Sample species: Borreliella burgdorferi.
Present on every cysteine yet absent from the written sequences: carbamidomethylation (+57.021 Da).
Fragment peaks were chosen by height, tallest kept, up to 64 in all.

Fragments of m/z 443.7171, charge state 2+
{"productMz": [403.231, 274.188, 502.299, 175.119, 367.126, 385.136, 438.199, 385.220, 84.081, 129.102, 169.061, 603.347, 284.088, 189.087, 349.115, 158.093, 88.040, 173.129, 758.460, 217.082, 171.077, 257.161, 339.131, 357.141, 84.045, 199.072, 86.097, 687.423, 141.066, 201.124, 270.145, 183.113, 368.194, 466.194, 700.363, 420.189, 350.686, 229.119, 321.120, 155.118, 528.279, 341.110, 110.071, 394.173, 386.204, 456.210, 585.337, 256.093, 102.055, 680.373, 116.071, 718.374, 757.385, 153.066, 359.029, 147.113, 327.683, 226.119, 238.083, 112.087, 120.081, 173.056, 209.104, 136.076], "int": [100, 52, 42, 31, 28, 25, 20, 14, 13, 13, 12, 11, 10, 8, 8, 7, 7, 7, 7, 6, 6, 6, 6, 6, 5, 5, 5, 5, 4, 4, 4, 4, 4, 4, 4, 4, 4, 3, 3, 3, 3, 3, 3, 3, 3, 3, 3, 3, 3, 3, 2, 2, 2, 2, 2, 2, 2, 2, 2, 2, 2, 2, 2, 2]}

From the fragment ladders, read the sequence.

Neutral precursor mass: 885.420 Da, from m/z 443.7171 at charge 2+.

y series, reading in from the C-terminus, initial value water plus a proton (19.018):
y1 175.119: +156.101 = R
y2 274.188: +99.069 = V
y3 403.231: +129.043 = E
y4 502.299: +99.068 = V
y5 603.347: +101.048 = T
y6 718.374: +115.027 = D
From the last y ion up to MH+: 168.05 = a stretch of undetermined residues

b fragments, read from the N-terminus, starting with one proton (1.007):
b ion 169.061: +168.054 = a stretch of undetermined residues
b ion 284.088: +115.027 = D
b ion 385.136: +101.048 = T

Putting the steps together: <gap 168.054>DTVEVR. This is not a full sequence.

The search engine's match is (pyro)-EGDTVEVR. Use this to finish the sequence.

The gap of 168.054 is (pyro)-EG, calculated 168.053.
Whole peptide: calculated 885.419 Da, measured 885.420.

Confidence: 0.99
Labelled peaks:
  84.045 a(1)+
  88.040 imm. D
  102.055 imm. E
  112.087 imm. R-NH3
  141.066 a(2)+
  158.093 y(1)-NH3+
  169.061 b(2)+
  173.056 int. GD
  173.129 int. TV-CO
  175.119 y(1)+
  183.113 int. TV-H2O
  189.087 int. DT-CO
  199.072 int. DT-H2O
  201.124 int. TV
  217.082 int. DT
  229.119 int. VE
  256.093 a(3)+
  257.161 y(2)-NH3+
  274.188 y(2)+
  284.088 b(3)+
  350.686 y(6)-H2O++
  357.141 a(4)+
  367.126 b(4)-H2O+
  385.136 b(4)+
  385.220 y(3)-H2O+
  386.204 y(3)-NH3+
  403.231 y(3)+
  466.194 b(5)-H2O+
  502.299 y(4)+
  585.337 y(5)-H2O+
  603.347 y(5)+
  700.363 y(6)-H2O+
  718.374 y(6)+
  757.385 y(7)-H2O+